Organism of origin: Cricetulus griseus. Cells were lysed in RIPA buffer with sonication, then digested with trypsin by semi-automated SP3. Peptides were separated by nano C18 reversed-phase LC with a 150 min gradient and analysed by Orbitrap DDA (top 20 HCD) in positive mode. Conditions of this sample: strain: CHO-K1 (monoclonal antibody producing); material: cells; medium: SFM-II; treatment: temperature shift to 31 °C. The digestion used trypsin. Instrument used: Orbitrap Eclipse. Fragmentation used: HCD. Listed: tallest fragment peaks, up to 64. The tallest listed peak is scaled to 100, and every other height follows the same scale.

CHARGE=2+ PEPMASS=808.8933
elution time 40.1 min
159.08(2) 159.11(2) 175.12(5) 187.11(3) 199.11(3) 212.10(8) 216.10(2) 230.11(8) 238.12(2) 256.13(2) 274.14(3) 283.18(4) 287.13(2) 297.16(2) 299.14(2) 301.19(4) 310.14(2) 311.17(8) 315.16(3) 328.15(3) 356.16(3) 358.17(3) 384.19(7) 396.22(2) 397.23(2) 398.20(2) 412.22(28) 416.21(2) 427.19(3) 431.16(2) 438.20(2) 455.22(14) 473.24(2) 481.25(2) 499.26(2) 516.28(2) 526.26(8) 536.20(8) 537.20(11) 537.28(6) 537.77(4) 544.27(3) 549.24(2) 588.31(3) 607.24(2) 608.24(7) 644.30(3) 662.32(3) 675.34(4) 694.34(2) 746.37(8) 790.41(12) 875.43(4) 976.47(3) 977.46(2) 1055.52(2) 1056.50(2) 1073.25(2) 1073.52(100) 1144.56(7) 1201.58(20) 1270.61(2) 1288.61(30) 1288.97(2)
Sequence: AASVSGAPTEASGEQVR, firm
Modifications: none
Formula: C65H109N21O27
Precursor mass error: -5.0 ppm
Explained intensity: 67%
Backbone bonds with an ion: 11 of 16
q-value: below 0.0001
Neutral mass: 1615.772 Da
Stretches of unproven order: A1-S3, G13-V16
Fragment matches: 1073.52 = y10 | 1288.61 = y13 | 1201.58 = y12 | 455.22 = b6-H2O | 230.11 = b3 | 526.26 = b7-H2O | 212.10 = b3-H2O | 311.17 = b4-H2O | 746.37 = y7 | 1144.56 = y11 | 175.12 = y1 | 675.34 = y6 | 875.43 = y8 | 328.15 = internal-PTE | 976.47 = y9 | 588.31 = y5 | 544.27 = b7 | 274.14 = internal-SVS | 199.11 = internal-PT | 315.16 = internal-VSGA | 187.11 = internal-SV | 1055.52 = y10-H2O | 159.11 = internal-SV-CO | 416.21 = b5 | 256.13 = internal-SVS-H2O | 159.08 = internal-AS | 473.24 = b6 | 398.20 = b5-H2O | 1056.50 = y10-NH3 | 1270.61 = y13-H2O | 216.10 = internal-SGA | 516.28 = a7 | 694.34 = y14++